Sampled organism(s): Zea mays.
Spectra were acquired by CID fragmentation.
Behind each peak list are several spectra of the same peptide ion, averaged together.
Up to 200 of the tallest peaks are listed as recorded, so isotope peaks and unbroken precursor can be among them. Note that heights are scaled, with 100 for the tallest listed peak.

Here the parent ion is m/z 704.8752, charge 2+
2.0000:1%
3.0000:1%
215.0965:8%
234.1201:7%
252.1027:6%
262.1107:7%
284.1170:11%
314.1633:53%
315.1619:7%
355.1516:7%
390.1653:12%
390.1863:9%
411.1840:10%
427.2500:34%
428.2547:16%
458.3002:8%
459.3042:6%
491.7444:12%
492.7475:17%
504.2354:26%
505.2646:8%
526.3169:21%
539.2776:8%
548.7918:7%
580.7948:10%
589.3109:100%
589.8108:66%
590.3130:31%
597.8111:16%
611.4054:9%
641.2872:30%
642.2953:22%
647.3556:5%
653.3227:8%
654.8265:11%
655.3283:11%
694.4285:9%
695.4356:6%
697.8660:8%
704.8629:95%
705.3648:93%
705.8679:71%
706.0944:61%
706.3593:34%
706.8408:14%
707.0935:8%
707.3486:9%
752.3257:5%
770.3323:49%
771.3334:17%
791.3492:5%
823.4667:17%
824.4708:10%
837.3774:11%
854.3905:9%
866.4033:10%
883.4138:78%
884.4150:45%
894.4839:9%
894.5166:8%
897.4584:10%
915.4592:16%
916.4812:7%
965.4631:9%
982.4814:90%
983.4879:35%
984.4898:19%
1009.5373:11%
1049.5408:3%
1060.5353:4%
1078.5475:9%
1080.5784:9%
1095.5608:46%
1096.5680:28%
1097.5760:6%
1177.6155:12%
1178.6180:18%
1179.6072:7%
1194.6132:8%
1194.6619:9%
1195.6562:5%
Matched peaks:
- 390.1863: y3 +NEK
- 504.2354: y4 +N
- 641.2872: y5 +H
- 770.3323: y6 +E
- 883.4138: y7 +L
- 982.4814: y8 +V
- 491.7444: y8(2+)
- 1095.5608: y9 +I
- 1194.6132: y10 +V
- 597.8111: y10(2+)
- 647.3556: y11(2+) +V
- 215.0965: b2 +DV
- 314.1633: b3 +V
- 427.2500: b4 +I
- 526.3169: b5 +V
- 752.3257: y6-H2O
- 866.4033: y7-NH3
- 965.4631: y8-NH3
- 1078.5475: y9-NH3
- 539.2776: y9-H2O(2+)
- 1177.6155: y10-NH3
- 589.3109: y10-NH3(2+)
- 704.8629: precursor(2+)
- 252.1027: int HN
- 315.1619: b3+i
- 428.2547: b4+i
- 589.8108: y10-NH3(2+)+i
- 590.3130: y10-NH3(2+)+2i
- 642.2953: y5+i
- 705.3648: precursor(2+)+i
- 705.8679: precursor(2+)+2i
- 706.3593: precursor(2+)+3i
- 771.3334: y6+i
- 884.4150: y7+i
- 983.4879: y8+i
- 984.4898: y8+2i
- 1096.5680: y9+i
- 1097.5760: y9+2i
Putative IDs:
1) DVVIVLEHNNEK 99%
Mods: none; Cleavages seen: 9 of 11